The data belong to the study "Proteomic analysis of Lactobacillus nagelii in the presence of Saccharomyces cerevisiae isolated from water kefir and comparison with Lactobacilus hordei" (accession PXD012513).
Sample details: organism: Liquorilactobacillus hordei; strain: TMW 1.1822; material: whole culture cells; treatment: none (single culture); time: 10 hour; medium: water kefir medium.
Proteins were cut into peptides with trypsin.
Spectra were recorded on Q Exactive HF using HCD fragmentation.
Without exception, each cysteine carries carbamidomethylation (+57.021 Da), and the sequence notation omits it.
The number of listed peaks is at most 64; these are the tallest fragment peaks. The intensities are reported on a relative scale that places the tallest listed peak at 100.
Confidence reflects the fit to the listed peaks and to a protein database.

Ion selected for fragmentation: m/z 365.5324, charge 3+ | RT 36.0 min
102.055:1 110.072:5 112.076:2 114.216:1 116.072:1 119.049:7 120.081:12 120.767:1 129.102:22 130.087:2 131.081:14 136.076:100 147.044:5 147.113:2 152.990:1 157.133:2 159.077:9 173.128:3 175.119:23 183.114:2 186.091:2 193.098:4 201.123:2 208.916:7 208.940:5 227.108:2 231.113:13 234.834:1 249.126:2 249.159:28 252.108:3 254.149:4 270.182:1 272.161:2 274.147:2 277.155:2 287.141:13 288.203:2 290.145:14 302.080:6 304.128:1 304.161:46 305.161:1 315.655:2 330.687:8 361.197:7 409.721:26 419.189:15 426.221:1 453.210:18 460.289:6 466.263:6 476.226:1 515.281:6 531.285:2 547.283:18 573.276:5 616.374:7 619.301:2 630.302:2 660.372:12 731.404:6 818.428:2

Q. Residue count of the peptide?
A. Length: 9 residues.

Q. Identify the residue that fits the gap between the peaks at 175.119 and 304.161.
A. The gap is 129.042, which matches glutamate (E), residue mass 129.043.

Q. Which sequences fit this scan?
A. YISALKDER (prob. 99%)

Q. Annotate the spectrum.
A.
136.076: Y immonium
304.161: y2
249.159: a2
409.721: y7++
175.119: y1
547.283: y4
419.189: y3
131.081: int(SA-CO)
660.372: y5
159.077: int(SA)
330.687: y5++
466.263: y8++
731.404: y6
254.149: int(ISA-H2O)
173.128: int(IS-CO)
818.428: y7
277.155: b2
183.114: int(IS-H2O)
272.161: int(ISA)
201.123: int(IS)
274.147: y4++
102.055: E immonium